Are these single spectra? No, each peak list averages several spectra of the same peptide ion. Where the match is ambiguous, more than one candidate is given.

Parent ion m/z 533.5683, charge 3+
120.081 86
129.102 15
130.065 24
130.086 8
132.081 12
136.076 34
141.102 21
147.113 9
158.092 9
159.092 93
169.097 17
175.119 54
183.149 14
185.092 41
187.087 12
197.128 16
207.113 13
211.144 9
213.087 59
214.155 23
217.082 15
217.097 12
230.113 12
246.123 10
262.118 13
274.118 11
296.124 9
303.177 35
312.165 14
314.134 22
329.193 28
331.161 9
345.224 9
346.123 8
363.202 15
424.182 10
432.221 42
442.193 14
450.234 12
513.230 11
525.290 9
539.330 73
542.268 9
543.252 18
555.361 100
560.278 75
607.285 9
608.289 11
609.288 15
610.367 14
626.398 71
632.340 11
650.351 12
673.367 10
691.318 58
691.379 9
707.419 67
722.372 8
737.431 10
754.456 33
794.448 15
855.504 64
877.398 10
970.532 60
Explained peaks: 175.12 [y1 +R], 303.18 [y2 +Q], 432.22 [y3 +E], 560.28 [y4 +Q], 691.32 [y5 +M], 877.40 [y6 +W], 158.09 [y1-NH3], 542.27 [y4-H2O], 543.25 [y4-NH3], 217.10 [b2-H2O], 207.11 [a2], 230.11 [internal AAS], 346.12 [internal SEE], 120.08 [immonium F], 159.09 [immonium W]
Best hit: FSEEAASWMQEQR
ID confidence: near certain
Formula: C68H99N19O24S; Cleavages seen: 6 of 12; Protein: Chaperone SurA (surA, P0ABZ6); Location: 406-418; Order not fixed by the main ion series: F1-S7

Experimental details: Source species: Escherichia coli. These are HCD spectra.